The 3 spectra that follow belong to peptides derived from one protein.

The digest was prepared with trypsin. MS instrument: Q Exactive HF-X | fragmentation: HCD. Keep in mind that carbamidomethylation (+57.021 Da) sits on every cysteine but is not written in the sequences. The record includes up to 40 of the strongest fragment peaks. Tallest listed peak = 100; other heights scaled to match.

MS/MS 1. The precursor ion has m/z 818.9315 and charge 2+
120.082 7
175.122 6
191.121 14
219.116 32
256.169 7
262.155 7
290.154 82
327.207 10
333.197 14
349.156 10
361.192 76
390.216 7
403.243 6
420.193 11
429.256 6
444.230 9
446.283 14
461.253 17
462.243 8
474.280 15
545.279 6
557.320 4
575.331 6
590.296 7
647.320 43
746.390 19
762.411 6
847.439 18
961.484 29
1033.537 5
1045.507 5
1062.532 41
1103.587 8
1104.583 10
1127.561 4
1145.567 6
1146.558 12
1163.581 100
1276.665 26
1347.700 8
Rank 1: AFAAITTNTVGEAQSR
Certainty: 0.99
Competing matches: nothing close
Fragment matches:
mz,ion
175.122,y1
262.155,y2
390.216,y3
461.253,y4
590.296,y5
647.320,y6
746.390,y7
847.439,y8
961.484,y9
1062.532,y10
1163.581,y11
1276.665,y12
1347.700,y13
219.116,b2
290.154,b3
361.192,b4
474.280,b5
575.331,b6
444.230,y4-NH3
1045.507,y10-NH3
1145.567,y11-H2O
1146.558,y11-NH3
557.320,b6-H2O
191.121,a2
333.197,a4
446.283,a5
256.169,int. AAI
120.082,imm F
Further peaks fit a co-eluting peptide: AYNAIANGVGETAVSAK (2+, m/z 818.43): b3 349.156, b4 420.193, y8 762.411, y12 1103.587

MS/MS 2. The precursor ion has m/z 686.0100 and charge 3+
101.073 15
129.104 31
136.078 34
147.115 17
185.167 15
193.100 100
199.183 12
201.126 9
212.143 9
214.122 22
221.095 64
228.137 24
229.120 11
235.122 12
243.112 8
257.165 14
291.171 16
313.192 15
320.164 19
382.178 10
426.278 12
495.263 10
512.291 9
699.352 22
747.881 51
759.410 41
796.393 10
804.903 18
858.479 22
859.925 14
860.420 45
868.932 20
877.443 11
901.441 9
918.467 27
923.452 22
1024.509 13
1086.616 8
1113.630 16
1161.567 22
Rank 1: GYVQNPHVHFTELNESGK
Certainty: 0.99
Competing matches: nothing close
Fragment matches:
mz,ion
147.115,y1
291.171,y3
877.443,y8
1024.509,y9
1161.567,y10
699.352,y12^2+
747.881,y13^2+
804.903,y14^2+
868.932,y15^2+
918.467,y16^2+
221.095,b2
320.164,b3
129.104,y1-H2O
796.393,y14-NH3^2+
859.925,y15-H2O^2+
860.420,y15-NH3^2+
193.100,a2
228.137,int. VQ
235.122,int. PH
243.112,int. QN
101.073,imm Q
136.078,imm Y

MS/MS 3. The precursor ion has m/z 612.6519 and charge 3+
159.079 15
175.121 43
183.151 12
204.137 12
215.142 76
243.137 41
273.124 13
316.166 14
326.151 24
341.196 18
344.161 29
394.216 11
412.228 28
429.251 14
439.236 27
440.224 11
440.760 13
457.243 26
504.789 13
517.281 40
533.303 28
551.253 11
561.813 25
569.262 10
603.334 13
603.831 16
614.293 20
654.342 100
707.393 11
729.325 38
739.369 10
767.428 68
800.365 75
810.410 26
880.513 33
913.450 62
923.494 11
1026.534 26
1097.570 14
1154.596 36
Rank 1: IEGDGPIGAIIADSDAHGK
Certainty: 0.99
Competing matches: nothing close
Fragment matches:
mz,ion
204.137,y2
341.196,y3
614.293,y6
729.325,y7
800.365,y8
913.450,y9
1026.534,y10
1097.570,y11
1154.596,y12
243.137,b2
569.262,b6
739.369,b8
810.410,b9
923.494,b10
551.253,b6-H2O
215.142,a2

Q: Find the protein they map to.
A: 33 kDa chaperonin (hslO, A0A1D2KFB8, Brochothrix thermosphacta).

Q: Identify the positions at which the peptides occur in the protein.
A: AFAAITTNTVGEAQSR (17-32), IEGDGPIGAIIADSDAHGK (67-85), GYVQNPHVHFTELNESGK (88-105).

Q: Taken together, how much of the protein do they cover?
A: 18% of the sequence (53 out of 294 residues).